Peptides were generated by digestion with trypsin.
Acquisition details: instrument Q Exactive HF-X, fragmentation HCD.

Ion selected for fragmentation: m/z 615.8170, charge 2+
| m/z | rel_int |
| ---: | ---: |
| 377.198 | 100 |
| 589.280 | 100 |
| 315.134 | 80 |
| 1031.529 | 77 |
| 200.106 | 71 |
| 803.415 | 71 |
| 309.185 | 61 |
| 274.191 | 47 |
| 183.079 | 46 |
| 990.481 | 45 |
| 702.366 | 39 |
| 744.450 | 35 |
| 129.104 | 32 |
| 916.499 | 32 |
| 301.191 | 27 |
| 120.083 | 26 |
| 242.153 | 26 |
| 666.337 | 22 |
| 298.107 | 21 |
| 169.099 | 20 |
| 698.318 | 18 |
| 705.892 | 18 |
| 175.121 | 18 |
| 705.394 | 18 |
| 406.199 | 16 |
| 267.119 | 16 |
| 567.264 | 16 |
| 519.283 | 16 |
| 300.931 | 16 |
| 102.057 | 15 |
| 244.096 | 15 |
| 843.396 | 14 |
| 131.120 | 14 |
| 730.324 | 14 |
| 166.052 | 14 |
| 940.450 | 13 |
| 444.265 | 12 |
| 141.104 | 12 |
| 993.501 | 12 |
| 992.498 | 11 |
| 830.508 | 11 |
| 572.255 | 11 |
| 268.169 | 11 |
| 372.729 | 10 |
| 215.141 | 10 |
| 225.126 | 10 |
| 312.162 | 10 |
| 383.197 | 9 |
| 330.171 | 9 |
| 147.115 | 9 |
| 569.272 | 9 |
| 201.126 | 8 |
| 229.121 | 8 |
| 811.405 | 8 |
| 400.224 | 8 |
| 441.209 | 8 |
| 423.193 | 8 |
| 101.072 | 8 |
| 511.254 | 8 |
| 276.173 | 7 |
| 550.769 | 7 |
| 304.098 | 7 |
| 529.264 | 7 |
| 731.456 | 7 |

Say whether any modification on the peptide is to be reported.
Yes, the peptide bears oxidation on W9.

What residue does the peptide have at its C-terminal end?
That is arginine (R).

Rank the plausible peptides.
AQDLTLPDW[Oxidation]R
Conf.: 90%

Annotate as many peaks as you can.
377.198,y2
589.280,y4
315.134,b3
1031.529,y8
200.106,b2
803.415,y6
183.079,b2-NH3
702.366,y5
916.499,y7
298.107,b3-NH3
175.121,y1
244.096,internal QD
572.255,y4-NH3
215.141,internal LT
312.162,internal DLT-H2O
330.171,internal DLT
201.126,internal DL-CO
229.121,internal DL
101.072,Imm-Q
511.254,b5-H2O
529.264,b5

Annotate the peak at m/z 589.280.
The annotation at m/z 589.280 is y4, which stands for the last 4 residues (PDWR), charge 1+.

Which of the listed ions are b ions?
b2, b3 and b5.

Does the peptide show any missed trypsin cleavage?
None were missed.

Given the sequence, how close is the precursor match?
The expected m/z is 615.8093, making the error +12.5 ppm.